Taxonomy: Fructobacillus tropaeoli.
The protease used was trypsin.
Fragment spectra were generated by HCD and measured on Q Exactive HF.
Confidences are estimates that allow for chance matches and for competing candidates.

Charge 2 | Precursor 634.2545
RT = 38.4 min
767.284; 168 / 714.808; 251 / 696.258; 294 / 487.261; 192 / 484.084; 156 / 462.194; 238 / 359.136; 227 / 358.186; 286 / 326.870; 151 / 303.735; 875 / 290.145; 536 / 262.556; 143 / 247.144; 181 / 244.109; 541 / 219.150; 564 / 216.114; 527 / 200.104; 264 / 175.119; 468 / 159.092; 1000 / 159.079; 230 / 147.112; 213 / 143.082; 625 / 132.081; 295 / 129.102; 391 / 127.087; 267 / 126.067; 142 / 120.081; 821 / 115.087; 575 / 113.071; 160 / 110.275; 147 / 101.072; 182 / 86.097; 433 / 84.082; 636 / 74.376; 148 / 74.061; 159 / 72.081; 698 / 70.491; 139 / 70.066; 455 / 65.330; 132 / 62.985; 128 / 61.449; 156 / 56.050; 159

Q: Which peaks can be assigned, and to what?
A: y1 at 175.119, y2 at 290.145, y4 at 462.194, y6 at 696.258, y7 at 767.284, b2 at 143.082, b3 at 200.104, a2 at 115.087, internal GWD at 359.136, imm(W) at 159.092

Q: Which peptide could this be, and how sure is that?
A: AAGWDASM(+15.99)GDDR
Match confidence: 99%
Runners-up: none

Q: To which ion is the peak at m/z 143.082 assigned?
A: The peak at m/z 143.082 is assigned to b2, which represents the first 2 residues (AA), charge 1+.

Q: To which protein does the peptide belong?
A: ABC transporter ATP-binding protein (FTRO_0070210, A0A3F3HC81), residues 242 to 253.